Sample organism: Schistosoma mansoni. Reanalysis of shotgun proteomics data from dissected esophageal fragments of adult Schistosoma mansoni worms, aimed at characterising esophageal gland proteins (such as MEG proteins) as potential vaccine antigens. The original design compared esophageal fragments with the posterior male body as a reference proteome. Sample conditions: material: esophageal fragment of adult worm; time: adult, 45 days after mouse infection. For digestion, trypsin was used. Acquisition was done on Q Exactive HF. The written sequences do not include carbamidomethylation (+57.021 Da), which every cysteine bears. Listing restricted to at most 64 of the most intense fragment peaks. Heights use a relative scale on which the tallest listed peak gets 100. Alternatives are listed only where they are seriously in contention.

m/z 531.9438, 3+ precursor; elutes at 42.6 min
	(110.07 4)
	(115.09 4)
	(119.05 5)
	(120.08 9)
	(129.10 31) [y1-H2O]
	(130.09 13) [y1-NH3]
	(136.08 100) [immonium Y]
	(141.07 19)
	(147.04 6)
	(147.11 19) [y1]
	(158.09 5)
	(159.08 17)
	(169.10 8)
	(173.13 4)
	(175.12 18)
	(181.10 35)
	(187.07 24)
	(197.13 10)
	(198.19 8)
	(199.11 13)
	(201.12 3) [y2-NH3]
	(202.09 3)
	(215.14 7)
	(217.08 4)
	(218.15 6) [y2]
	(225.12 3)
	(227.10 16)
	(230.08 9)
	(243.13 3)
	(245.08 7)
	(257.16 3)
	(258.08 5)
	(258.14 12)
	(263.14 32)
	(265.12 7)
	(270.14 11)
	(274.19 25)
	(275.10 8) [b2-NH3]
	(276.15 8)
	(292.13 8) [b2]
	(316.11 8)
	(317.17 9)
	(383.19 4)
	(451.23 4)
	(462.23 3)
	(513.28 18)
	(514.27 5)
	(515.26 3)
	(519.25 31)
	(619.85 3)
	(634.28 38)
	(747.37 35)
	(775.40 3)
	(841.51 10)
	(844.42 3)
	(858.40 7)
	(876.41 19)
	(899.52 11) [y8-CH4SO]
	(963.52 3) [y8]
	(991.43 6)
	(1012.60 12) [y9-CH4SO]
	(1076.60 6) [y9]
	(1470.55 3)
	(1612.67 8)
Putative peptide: YQPEIDKM[Oxidation]IELAK
Reliability: 0.90
Could also be: nothing close
Calculated monoisotopic mass: 1592.8120 Da
Precursor mass error: -1.5 ppm
Explained intensity: 28%
Backbone bonds with an ion: 5 of 12
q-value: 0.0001
Precursor neutral mass: 1592.810 Da
Likely co-fragmented peptide: ADELDGWEK, 2+, precursor 531.74. Ions: b2 = 187.07, y2 = 276.15, b3 = 316.11, y3 = 462.23, y4 = 519.25, y5 = 634.28, y6 = 747.37, y7 = 876.41